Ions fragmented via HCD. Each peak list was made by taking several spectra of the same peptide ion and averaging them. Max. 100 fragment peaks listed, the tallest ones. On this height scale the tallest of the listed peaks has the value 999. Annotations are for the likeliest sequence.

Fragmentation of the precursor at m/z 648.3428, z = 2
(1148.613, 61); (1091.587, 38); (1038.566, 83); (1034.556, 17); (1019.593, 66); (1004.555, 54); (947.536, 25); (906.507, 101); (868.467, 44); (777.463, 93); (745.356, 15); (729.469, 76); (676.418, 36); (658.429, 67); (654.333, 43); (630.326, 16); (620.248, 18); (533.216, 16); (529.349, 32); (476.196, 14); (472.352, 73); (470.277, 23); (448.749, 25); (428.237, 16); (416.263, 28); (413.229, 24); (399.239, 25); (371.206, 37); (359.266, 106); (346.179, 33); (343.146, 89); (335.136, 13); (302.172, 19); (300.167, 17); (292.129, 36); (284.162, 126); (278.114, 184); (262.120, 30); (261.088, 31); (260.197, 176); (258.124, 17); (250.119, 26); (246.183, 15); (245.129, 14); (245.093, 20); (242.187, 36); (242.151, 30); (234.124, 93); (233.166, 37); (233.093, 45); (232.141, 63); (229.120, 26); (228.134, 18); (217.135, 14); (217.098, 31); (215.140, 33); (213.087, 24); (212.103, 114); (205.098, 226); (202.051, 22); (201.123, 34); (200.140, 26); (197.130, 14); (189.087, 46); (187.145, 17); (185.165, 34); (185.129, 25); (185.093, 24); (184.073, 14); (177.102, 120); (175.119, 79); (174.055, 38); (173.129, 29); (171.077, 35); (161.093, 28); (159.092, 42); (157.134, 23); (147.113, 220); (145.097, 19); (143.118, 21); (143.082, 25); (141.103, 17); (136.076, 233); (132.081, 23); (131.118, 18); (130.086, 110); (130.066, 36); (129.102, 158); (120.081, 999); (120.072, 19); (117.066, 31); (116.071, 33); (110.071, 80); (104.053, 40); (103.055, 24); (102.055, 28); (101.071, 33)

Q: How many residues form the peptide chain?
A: The peptide is 11 residues long.

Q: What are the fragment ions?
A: {"y1 +K": 147.113, "y2 +L": 260.197, "y3 +V": 359.266, "y4 +L": 472.352, "y5 +W": 658.429, "y6 +A": 729.469, "y7 +W[Dioxidation]": 947.536, "y8 +G": 1004.555, "y9 +S": 1091.587, "y10 +G": 1148.613, "b2 +FG": 205.098, "b3 +S": 292.129, "y1-H2O": 129.102, "y1-NH3": 130.086, "y2-H2O": 242.187, "b6-H2O": 620.248, "a2": 177.102, "internal AW": 258.124, "internal WL": 300.167, "internal AWL": 371.206, "internal WLV": 399.239, "internal AWLV": 470.277, "internal W[Dioxidation]AW": 476.196, "internal GW[Dioxidation]AW": 533.216, "immonium F": 120.081, "immonium W": 159.092}

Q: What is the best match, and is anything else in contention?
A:
- FGSGW[Dioxidation]AWLVLK (99%)

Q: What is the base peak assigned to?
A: m/z 120.081 is labelled immonium F, which refers to the immonium ion of phenylalanine.